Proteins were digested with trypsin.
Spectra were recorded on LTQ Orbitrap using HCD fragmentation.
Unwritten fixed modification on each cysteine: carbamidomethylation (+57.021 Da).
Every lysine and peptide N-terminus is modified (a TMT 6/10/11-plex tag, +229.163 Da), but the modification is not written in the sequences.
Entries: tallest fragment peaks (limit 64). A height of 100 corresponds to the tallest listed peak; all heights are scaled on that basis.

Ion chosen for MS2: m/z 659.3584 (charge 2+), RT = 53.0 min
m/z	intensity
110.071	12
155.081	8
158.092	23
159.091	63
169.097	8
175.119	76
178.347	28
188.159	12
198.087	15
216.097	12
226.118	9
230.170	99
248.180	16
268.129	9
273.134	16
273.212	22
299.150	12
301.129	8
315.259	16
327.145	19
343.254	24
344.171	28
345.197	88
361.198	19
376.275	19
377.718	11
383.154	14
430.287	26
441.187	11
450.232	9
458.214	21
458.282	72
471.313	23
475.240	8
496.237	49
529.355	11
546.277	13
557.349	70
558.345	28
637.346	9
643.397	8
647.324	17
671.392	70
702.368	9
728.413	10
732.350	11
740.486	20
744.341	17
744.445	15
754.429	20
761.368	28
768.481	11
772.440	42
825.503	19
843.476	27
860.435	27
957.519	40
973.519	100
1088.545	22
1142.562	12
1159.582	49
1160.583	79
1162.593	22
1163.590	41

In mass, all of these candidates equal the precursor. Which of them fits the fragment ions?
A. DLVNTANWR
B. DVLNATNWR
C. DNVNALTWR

The answer is A.

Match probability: 99%
Peak identities: 175.119 is y1, 361.198 is y2, 475.240 is y3, 546.277 is y4, 647.324 is y5, 761.368 is y6, 860.435 is y7, 973.519 is y8, 345.197 is b1, 458.282 is b2, 557.349 is b3, 671.392 is b4, 772.440 is b5, 843.476 is b6, 957.519 is b7, 158.092 is y1-NH3, 344.171 is y2-NH3, 458.214 is y3-NH3, 744.341 is y6-NH3, 754.429 is b5-H2O, 430.287 is a2, 529.355 is a3, 643.397 is a4, 744.445 is a5, 198.087 is int. NT-H2O, 216.097 is int. NT, 273.134 is int. NW-CO, 301.129 is int. NW, 159.091 is immonium W, 230.170 is whole tag